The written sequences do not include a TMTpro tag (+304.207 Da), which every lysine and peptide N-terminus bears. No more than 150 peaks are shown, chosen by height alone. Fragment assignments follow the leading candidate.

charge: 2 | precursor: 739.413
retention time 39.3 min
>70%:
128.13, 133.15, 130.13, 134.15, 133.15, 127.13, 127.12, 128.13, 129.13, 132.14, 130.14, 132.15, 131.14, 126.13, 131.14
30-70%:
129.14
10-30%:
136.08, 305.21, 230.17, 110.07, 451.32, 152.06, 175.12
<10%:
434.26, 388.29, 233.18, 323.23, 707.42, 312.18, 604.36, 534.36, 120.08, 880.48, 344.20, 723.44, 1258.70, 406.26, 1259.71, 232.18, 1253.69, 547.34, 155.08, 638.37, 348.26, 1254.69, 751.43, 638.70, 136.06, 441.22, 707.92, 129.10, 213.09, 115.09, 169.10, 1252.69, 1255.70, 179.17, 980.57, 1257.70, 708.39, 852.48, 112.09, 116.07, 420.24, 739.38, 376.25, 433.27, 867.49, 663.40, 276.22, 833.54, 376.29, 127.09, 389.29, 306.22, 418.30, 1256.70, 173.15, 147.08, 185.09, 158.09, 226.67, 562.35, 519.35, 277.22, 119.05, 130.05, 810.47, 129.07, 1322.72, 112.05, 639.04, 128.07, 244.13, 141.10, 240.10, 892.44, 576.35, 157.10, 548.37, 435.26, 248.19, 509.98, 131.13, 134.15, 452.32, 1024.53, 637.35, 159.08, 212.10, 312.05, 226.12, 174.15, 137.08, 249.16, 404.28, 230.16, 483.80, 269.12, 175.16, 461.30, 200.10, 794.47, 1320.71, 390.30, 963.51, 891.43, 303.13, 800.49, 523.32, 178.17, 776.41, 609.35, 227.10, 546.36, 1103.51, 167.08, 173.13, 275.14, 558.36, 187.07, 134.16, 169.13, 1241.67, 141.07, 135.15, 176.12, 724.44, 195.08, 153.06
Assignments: 451.32 -> y1 +K; 434.26 -> b1 +E; 547.34 -> b2 +L; 604.36 -> b3 +G; 751.43 -> b4 +F; 880.48 -> b5 +E; 534.36 -> y2-CH4SO; 663.40 -> y3-CH4SO; 810.47 -> y4-CH4SO; 867.49 -> y5-CH4SO; 980.57 -> y6-CH4SO; 963.51 -> b6-CH4SO; 406.26 -> a1; 519.35 -> a2; 723.44 -> a4; 852.48 -> a5; 707.42 -> precursor-CH4SO++; 120.08 -> imm F; 305.21 -> whole tag; 126.13 -> reporter; 127.12 -> reporter; 127.13 -> reporter; 128.13 -> reporter; 128.13 -> reporter; 129.13 -> reporter; 129.14 -> reporter; 130.13 -> reporter; 130.14 -> reporter; 131.13 -> reporter; 131.14 -> reporter; 131.14 -> reporter; 132.14 -> reporter; 132.15 -> reporter; 133.15 -> reporter; 133.15 -> reporter; 134.15 -> reporter; 134.15 -> reporter; 134.16 -> reporter; 135.15 -> reporter; 306.22 -> whole tag isotope; 435.26 -> b1 isotope; 452.32 -> y1 isotope; 707.92 -> precursor-CH4SO++ isotope; 724.44 -> a4 isotope
Assignment: ELGFEM(ox)K (prob. 98%)
Modified residues: oxidation on M6 | Elemental formula: C54[13C]14H110N10[15N]4O19S | Calculated monoisotopic mass: 1476.8143 Da | Intensity explained: 85% | Backbone bonds with an ion: 6 of 6 | Species: Homo sapiens | Order not shown by the fragments: none

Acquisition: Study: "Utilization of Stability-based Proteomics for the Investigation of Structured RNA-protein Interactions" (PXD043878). The sample under study is from Homo sapiens. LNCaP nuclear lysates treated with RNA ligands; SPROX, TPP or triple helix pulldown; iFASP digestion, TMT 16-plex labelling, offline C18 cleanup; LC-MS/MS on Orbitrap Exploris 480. Experimental condition: strain: LNCaP; material: nuclear lysate. Proteins were digested with trypsin. Run on Orbitrap Exploris 480, fragmented with HCD.